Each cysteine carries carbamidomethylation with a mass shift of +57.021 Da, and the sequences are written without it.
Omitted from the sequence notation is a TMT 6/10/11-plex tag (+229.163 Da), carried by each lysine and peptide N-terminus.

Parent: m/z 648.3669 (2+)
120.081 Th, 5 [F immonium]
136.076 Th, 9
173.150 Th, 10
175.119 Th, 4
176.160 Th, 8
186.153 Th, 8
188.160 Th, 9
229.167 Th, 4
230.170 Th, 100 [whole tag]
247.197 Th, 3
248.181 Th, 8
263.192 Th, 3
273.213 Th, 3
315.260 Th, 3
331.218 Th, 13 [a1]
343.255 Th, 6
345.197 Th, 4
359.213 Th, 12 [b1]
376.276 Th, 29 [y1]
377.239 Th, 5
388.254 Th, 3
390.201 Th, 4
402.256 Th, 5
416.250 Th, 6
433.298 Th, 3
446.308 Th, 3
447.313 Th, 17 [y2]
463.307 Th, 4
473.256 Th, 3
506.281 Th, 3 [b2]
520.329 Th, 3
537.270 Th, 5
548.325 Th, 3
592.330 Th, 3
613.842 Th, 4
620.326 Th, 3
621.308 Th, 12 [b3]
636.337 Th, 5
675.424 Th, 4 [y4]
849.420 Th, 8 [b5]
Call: EFDLDAK
Certainty: 0.95
PTMs: only the fixed ones
Molecular formula: C53[13C]8H96N10[15N]2O18
Error: +1.4 ppm
Explained intensity: 59%
Backbone bonds with an ion: 5 of 6
Order not fixed by the main ion series: L4-D5

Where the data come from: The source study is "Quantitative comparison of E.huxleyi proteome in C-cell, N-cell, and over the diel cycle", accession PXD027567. Sample species: Emiliania huxleyi. Peptides were produced with trypsin as the protease. The fragmentation method was HCD, and the measurements were made on Q Exactive HF.